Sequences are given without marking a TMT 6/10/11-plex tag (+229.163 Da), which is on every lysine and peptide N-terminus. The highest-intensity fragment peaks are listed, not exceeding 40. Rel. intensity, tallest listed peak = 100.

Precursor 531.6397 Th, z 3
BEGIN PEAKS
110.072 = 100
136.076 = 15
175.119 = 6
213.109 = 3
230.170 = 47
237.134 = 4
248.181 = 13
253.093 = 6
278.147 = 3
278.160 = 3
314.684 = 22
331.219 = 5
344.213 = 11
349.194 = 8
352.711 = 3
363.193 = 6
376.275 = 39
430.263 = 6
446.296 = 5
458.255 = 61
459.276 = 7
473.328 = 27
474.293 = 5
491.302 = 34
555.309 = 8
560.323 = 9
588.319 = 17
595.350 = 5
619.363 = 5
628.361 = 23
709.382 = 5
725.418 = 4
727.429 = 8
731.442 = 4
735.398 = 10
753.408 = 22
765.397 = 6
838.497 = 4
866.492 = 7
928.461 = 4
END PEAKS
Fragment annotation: 376.275 is y1; 491.302 is y2; 628.361 is y3; 314.684 is y3 2+; 727.429 is y4; 344.213 is b1; 458.255 is b2; 555.309 is b3; 753.408 is b5; 866.492 is b6; 735.398 is b5-H2O; 430.263 is a2; 725.418 is a5; 838.497 is a6; 237.134 is internal VH; 253.093 is internal HD; 110.072 is imm(H); 230.170 is whole tag
Peptide: NNPPTIVHDK (99%)
PTMs: only the fixed ones | Formula: C65[13C]8H119N17[15N]2O20 | Error: -7.2 ppm | Share of listed intensity explained: 71% | Taxon: Equus caballus | Precursor neutral mass: 1591.897 Da

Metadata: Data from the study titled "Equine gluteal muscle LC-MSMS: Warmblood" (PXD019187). Sample from Equus caballus. Sample details: strain: Warmblood; material: gluteus medius muscle; mixed groups: myofibrillar myopathy and control horses in one TMT10 set; extract: RIPA buffer protein extract, tryptic peptides. For digestion, trypsin was used. What were the spectra measured on? Q Exactive HF.